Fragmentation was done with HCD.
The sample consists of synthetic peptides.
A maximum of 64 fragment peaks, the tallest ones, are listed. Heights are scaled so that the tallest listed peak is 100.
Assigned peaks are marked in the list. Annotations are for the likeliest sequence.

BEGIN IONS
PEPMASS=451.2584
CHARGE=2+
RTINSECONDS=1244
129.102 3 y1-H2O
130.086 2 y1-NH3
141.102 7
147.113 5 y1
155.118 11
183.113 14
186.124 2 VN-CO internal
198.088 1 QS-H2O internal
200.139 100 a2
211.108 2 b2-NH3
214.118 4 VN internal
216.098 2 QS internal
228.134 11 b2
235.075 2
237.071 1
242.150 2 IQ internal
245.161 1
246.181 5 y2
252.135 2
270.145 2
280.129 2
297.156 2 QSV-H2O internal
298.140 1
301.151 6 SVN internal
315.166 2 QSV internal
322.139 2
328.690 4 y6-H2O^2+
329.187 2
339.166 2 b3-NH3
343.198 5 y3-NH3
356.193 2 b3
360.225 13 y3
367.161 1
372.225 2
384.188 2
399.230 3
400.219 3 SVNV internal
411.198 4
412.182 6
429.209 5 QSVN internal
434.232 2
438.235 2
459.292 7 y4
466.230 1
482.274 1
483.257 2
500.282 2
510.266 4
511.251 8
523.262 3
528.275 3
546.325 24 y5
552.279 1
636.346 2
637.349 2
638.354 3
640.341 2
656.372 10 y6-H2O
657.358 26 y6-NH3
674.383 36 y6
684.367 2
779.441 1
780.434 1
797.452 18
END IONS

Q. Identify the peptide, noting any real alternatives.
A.
  NIQSVNVK, probability 0.99

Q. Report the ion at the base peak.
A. Peak m/z 200.139 -> a2: the first 2 residues (NI), charge 1+, minus CO.